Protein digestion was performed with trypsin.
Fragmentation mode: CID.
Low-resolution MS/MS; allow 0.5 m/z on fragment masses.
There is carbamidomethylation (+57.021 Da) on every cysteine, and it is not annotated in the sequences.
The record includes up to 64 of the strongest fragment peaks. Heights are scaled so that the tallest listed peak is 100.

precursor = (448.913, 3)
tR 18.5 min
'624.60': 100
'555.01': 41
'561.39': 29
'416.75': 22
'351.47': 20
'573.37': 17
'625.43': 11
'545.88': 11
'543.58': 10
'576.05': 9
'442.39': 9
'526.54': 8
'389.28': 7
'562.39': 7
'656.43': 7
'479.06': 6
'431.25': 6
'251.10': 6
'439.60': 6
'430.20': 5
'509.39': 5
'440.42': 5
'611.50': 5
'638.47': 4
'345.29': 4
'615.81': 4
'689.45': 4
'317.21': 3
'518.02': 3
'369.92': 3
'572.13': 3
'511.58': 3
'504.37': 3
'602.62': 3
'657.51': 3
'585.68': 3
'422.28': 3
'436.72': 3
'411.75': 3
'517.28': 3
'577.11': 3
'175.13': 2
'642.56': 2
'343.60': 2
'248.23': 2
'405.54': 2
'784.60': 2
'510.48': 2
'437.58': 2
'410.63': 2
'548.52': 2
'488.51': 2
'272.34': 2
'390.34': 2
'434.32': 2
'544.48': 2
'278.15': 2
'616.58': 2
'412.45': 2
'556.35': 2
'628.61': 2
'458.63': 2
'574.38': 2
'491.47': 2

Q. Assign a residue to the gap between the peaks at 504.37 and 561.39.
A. A gap of 57.02 fits glycine (G), residue mass 57.02.

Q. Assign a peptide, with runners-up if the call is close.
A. PPVQSFKGDTIR (prob. 0.99)

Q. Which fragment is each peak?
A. y1 175.13; y9^3 351.47; y3 389.28; y3 isotope 390.34; y11^3 416.75; b4 422.28; y4 504.37; b5 509.39; b5 isotope 510.48; y9^2 526.54; y5 561.39; y5 isotope 562.39; y10^2 576.05; y11^2 624.60; b6 656.43; b6 isotope 657.51; y6 689.45; b7 784.60

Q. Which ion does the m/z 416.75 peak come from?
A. The identity of the m/z 416.75 peak is y11^3: the last 11 residues (PVQSFKGDTIR), charge 3+.

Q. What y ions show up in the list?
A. y1, y3, y4, y5, y6, y9, y10 and y11.